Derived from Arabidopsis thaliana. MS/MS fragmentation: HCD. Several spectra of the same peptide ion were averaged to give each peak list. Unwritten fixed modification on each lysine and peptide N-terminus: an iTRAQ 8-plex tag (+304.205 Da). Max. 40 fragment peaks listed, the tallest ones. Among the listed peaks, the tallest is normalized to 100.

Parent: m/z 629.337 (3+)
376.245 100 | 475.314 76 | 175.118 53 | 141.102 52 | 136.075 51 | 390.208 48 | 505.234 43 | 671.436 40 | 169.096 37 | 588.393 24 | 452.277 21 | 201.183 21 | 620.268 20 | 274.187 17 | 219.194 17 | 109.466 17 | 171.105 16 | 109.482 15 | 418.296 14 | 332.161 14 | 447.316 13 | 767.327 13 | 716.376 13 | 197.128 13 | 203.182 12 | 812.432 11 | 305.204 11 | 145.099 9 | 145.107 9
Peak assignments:
m/z 136.075: immonium Y
m/z 141.102: internal PA-CO
m/z 169.096: internal PA
m/z 175.118: y1
m/z 197.128: internal VP
m/z 332.161: internal PAY
m/z 376.245: b1
m/z 390.208: y3
m/z 447.316: a2
m/z 475.314: b2
m/z 505.234: y4
m/z 588.393: b3
m/z 620.268: y5
m/z 671.436: b4-H2O
m/z 767.327: y6
Interpretation: AVITVPAYFN[Deamidated]DSQR, 0.99
Cleavages seen: 8 of 13